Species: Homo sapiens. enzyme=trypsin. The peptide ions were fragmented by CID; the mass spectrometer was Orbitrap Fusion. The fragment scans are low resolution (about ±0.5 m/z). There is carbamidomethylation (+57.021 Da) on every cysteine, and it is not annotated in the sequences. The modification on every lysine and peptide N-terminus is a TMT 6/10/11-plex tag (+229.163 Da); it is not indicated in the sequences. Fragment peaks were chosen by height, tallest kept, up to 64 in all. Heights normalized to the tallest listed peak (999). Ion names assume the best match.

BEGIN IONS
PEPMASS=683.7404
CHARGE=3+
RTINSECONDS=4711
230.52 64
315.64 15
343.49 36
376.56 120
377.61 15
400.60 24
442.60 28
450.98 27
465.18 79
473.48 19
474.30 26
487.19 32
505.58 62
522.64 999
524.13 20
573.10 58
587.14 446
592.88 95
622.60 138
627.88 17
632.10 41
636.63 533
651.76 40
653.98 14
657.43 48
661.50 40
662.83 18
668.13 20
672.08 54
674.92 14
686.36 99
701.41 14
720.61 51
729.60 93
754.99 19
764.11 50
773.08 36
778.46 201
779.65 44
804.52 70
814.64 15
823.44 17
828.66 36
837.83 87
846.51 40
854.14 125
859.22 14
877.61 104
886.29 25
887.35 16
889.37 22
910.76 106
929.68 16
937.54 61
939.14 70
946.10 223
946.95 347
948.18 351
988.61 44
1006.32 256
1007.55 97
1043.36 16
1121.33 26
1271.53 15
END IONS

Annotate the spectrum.
343.49: b1
376.56: y1
377.61: y1 13C
400.60: b3²⁺
465.18: b4²⁺
505.58: y2
522.64: b5²⁺
587.14: b6²⁺
636.63: b7²⁺
661.50: y4-H2O
686.36: b8²⁺
720.61: b9-H2O²⁺
729.60: b9²⁺
764.11: b10-H2O²⁺
773.08: b10²⁺
778.46: y5
779.65: y5 13C
804.52: y10²⁺
828.66: b11-H2O²⁺
837.83: b11²⁺
854.14: y11²⁺
877.61: y6
910.76: b4-H2O
988.61: y7-H2O

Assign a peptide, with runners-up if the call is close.
LVKEDEVVSSEK
Confidence in the match: 99%

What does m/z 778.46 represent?
mz=778.46; ion=y5; description=the last 5 residues (VSSEK), charge 1+